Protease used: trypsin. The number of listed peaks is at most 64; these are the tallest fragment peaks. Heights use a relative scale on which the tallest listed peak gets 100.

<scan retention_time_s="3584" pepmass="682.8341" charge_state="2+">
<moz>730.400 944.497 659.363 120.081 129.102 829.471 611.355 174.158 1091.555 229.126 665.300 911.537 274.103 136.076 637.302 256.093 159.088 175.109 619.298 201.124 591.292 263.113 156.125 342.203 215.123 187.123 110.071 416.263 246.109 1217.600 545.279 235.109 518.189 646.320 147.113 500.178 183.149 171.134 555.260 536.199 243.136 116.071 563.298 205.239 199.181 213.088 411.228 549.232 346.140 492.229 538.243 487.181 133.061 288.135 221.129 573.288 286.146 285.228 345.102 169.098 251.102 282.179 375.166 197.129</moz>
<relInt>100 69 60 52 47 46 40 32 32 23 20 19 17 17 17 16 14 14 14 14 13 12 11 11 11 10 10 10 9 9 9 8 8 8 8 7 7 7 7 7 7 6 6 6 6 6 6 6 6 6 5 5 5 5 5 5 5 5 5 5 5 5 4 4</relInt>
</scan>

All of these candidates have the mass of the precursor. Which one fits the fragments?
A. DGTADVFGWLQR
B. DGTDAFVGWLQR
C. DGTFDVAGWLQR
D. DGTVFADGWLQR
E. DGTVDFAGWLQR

Option C, DGTFDVAGWLQR. Matched b and y ions: 4 for A, 4 for B, 8 for C, 4 for D and 5 for E.

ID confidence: 0.99
Assignments: y6 at 730.400 | y8 at 944.497 | y5 at 659.363 | Imm-F at 120.081 | y7 at 829.471 | y9 at 1091.555 | b3 at 274.103 | b3-H2O at 256.093 | y3 at 416.263 | a3 at 246.109 | b5-H2O at 518.189 | b5 at 536.199